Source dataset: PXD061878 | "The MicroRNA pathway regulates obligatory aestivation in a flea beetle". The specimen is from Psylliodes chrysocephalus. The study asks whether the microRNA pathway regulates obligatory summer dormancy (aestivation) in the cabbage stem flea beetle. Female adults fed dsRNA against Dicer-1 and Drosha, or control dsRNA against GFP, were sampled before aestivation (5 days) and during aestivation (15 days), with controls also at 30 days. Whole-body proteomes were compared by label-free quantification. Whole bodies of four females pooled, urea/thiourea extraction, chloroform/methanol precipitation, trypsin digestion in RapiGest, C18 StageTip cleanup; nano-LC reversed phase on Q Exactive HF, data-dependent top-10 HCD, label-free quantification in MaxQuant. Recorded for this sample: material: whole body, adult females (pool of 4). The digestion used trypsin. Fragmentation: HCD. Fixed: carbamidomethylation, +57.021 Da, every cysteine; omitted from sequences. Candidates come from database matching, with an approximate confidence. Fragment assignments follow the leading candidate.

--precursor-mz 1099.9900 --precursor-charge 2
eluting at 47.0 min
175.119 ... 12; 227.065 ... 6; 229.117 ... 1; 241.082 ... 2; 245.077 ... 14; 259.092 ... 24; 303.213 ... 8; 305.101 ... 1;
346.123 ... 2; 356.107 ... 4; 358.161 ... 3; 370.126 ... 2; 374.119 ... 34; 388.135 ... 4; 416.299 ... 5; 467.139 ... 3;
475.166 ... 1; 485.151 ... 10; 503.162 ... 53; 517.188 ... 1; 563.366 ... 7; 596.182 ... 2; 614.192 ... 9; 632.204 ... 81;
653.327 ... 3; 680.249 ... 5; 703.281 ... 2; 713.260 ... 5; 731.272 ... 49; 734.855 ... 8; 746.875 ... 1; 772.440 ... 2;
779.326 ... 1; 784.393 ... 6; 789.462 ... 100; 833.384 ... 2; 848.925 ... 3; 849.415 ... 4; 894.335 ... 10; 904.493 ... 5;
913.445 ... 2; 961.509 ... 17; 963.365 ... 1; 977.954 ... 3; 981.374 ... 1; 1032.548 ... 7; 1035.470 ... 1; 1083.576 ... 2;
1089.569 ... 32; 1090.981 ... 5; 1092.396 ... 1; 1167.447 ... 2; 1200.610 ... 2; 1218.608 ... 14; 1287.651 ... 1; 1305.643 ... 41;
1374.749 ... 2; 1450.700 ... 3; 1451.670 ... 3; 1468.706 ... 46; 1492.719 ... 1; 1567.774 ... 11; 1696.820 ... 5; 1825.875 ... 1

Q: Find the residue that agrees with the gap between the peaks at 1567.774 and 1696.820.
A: A difference of 129.046 is observed; it matches glutamate (E), residue mass 129.043.

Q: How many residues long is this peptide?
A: The peptide has 19 residues.

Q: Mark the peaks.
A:
y_1	175.12
y_2	303.21
y_3	416.30
y_4	563.37
y_6	789.46
y_7	904.49
y_8	961.51
y_9	1032.55
y_10	1089.57
y_11	1218.61
y_12	1305.64
y_12(2+)	653.33
y_13	1468.71
y_13(2+)	734.86
y_14	1567.77
y_14(2+)	784.39
y_15	1696.82
y_16	1825.88
y_17(2+)	977.95
y_18(2+)	1035.47
b_2	245.08
b_3	374.12
b_4	503.16
b_5	632.20
b_6	731.27
b_7	894.34
b_8	981.37
y_6-17	772.44
y_11-18	1200.61
y_13-18	1450.70
y_13-17	1451.67
b_2-18	227.07
b_3-18	356.11
b_4-18	485.15
b_5-18	614.19
b_6-18	713.26
b_8-18	963.37
b_9-18	1092.40
a_3	346.12
a_4	475.17
a_6	703.28
precursor-18(2+)	1090.98
int. EV	229.12
int. EE-18	241.08
int. EE	259.09
int. EEV	358.16
int. EEE-18	370.13
int. EEE	388.14

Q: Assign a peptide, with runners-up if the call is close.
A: (+42.01)-SDEEEVYSEGAGDPEFIKR
ID confidence: 99%
Lower-ranked matches: none close

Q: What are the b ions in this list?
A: b2, b3, b4, b5, b6, b7 and b8.

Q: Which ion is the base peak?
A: Ion: y_6. m/z: 789.462. Corresponds to the last 6 residues (PEFIKR), charge 1+.